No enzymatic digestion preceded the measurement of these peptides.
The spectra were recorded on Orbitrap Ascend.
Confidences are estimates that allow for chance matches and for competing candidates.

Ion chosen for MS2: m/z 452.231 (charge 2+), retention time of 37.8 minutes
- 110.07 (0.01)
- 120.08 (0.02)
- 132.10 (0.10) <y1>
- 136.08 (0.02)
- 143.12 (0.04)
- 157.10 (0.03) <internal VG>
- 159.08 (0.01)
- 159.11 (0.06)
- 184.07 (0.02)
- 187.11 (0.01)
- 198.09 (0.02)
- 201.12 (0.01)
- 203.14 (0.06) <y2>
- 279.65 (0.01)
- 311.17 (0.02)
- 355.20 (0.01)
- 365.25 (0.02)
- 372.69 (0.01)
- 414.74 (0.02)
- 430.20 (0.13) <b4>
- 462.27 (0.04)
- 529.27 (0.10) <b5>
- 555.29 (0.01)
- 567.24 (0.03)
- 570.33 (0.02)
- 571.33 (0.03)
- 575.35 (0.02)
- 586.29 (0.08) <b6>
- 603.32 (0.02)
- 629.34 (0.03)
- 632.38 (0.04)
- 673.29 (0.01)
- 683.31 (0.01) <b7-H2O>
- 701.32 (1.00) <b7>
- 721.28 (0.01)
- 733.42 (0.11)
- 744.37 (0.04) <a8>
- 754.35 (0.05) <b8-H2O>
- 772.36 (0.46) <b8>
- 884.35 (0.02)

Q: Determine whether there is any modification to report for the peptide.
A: No modification to report.

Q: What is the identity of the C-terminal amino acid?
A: Leucine or isoleucine (L/I)

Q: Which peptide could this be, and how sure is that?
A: SRADVGDAL
Certainty: near certain, 99%
Probably mixed in: AVTGITVSR/2 at m/z 452.27, with 462.27 y4 | 575.35 y5 | 632.38 y6 | 733.42 y7